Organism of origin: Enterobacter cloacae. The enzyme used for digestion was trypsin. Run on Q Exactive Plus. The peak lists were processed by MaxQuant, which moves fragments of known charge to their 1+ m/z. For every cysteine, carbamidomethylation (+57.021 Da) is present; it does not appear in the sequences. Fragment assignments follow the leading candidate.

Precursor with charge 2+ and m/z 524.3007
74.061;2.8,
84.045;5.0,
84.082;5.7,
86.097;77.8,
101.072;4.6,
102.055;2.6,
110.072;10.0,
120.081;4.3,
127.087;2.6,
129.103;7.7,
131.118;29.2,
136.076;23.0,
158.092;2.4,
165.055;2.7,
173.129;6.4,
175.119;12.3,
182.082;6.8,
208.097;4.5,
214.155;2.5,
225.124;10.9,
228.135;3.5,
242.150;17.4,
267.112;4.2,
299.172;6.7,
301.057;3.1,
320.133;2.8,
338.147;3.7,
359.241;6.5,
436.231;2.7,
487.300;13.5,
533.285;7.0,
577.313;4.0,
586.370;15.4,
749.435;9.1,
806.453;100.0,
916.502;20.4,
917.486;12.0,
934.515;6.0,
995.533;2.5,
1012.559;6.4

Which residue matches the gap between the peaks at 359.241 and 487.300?
The spacing comes out at 128.059. That corresponds to glutamine (Q), residue mass 128.059.

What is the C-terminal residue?
Arginine, i.e. R.

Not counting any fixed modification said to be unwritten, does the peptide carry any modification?
No modifications to list.

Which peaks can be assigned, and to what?
y1 +R at 175.119, y3 +AL at 359.241, y4 +Q at 487.300, y5 +V at 586.370, y6 +Y at 749.435, y7 +G at 806.453, y8 +Q at 934.515, b2 +LQ at 242.150, b3 +G at 299.172, y1-NH3 at 158.092, y8-NH3 at 917.486, b2-NH3 at 225.124, a2 at 214.155, VQ internal at 228.135, imm Q-NH3 at 84.045, imm L/I at 86.097, imm Q at 101.072, imm Y at 136.076

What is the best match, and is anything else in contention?
  LQGYVQALR: high

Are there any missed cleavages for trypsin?
Zero.

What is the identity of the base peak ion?
The ion y7 gives the peak at m/z 806.453; it corresponds to the last 7 residues (GYVQALR), charge 1+.

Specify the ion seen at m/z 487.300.
m/z 487.300 is identified as y4, representing the last 4 residues (QALR), charge 1+.